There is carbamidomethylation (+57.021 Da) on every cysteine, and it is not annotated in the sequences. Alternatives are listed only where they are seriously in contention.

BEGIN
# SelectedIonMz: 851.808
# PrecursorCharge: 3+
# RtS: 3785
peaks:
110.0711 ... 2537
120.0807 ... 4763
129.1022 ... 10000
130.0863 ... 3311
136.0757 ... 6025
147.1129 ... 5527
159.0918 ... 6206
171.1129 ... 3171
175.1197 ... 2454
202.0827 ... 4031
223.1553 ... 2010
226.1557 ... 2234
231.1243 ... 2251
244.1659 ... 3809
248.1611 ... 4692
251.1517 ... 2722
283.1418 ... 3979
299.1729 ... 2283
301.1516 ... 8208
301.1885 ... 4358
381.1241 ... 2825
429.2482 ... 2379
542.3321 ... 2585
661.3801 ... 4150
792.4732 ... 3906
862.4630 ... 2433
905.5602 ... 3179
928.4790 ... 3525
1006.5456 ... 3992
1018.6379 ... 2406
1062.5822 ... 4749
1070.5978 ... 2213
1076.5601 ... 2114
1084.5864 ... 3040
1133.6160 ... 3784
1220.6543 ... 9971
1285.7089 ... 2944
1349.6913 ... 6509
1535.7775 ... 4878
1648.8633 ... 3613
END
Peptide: NSVIKHLILWESASLLRSEETK
Confidence in the match: high, 99%
Modifications: none
Formula: C114H189N31O35
Theoretical neutral mass: 2552.3962 Da
Intensity explained: 70%
Precursor neutral mass: 2552.402 Da
Annotation: 110.07 immonium H, 129.10 y1-H2O, 130.09 y1-NH3, 147.11 y1, 159.09 immonium W, 202.08 b2, 223.16 internal HL-CO, 248.16 y2, 251.15 internal HL, 283.14 b3-H2O, 301.15 b3, 542.33 b5, 661.38 b6-H2O, 792.47 b7, 862.46 y7, 905.56 b8, 1006.55 y17++, 1018.64 b9, 1062.58 y9, 1070.60 y18++, 1133.62 y10, 1220.65 y11, 1349.69 y12, 1535.78 y13, 1648.86 y14

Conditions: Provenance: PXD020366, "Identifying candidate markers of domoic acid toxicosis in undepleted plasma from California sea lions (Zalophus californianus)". The sample was taken from Zalophus californianus. Conditions of this sample: material: plasma, undepleted. Protein digestion was performed with trypsin. Data acquired on Orbitrap Fusion Lumos.